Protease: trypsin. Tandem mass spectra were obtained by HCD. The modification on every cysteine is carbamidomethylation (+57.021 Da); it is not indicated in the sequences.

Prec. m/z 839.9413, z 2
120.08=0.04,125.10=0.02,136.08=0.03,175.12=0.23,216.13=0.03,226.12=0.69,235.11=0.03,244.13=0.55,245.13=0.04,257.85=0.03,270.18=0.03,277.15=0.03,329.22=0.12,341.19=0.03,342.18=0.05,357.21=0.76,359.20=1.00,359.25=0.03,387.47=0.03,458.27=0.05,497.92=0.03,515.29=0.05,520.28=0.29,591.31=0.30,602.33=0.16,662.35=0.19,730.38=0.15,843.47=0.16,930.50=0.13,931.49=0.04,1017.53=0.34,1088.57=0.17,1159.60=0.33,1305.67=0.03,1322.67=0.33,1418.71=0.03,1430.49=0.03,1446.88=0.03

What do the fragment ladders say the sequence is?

The precursor at m/z 839.9413, charge 2+, has a neutral mass of 1677.868 Da.

Reading from the C-terminal end, the y series starts at water plus a proton (19.018):
y1 175.12: +156.10 = R
y3 359.20: +184.08 = maybe P + S; order not shown
y4 458.27: +99.07 = V
y5 515.29: +57.02 = G
y6 602.33: +87.04 = S
y7 730.38: +128.05 = Q
y8 843.47: +113.09 = L/I
y9 930.50: +87.03 = S
y10 1017.53: +87.03 = S
y11 1088.57: +71.04 = A
y12 1159.60: +71.03 = A
y13 1322.67: +163.07 = Y
The whole peptide (MH+) lies 356.21 above the last y ion, matching a gap of unknown composition

b series, read from the N-terminus, beginning at a proton (1.007):
b2 244.13: +243.12 = maybe D + K, or R + S; order not shown
b3 357.21: +113.08 = L/I
b4 520.28: +163.07 = Y
b5 591.31: +71.03 = A
b6 662.35: +71.04 = A

That gives [gap 243.12]LYAASSLQSGV[gap 184.08]R; these steps do not settle the rest. L is written for L/I.

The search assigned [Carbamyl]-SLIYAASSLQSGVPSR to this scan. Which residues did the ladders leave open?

[Carbamyl]-SL weighs 243.122, for the gap of 243.12.
PS weighs 184.085, for the gap of 184.08.
Whole peptide: calculated 1677.869 Da, measured 1677.868.

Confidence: firm
Annotated peaks: 136.08 -> immonium Y, 175.12 -> y1, 216.13 -> a2, 226.12 -> b2-H2O, 235.11 -> int(YA), 244.13 -> b2, 277.15 -> int(IY), 329.22 -> a3, 341.19 -> y3-H2O, 342.18 -> y3-NH3, 357.21 -> b3, 359.20 -> y3, 458.27 -> y4, 515.29 -> y5, 520.28 -> b4, 591.31 -> b5, 602.33 -> y6, 662.35 -> b6, 730.38 -> y7, 843.47 -> y8, 930.50 -> y9, 931.49 -> b9-H2O, 1017.53 -> y10, 1088.57 -> y11, 1159.60 -> y12, 1322.67 -> y13